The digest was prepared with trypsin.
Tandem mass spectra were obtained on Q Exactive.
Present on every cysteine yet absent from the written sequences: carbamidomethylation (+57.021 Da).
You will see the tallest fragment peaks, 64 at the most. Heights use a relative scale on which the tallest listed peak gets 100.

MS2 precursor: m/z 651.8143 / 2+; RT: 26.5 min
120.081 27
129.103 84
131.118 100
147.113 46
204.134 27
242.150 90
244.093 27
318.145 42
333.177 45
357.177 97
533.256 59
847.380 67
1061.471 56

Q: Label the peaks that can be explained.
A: y1 (147.113), y3 (333.177), y5 (533.256), y8 (847.380), y10 (1061.471), b2 (242.150), b3 (357.177), y1-H2O (129.103), int QD (244.093)

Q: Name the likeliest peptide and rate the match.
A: LQDVGQEAEGEK
Assignment confidence: firm, 99%
Lower-ranked matches: nothing close

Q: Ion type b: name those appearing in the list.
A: b2 and b3.

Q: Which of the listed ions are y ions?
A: y1, y3, y5, y8 and y10.

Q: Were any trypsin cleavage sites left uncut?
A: No missed cleavages.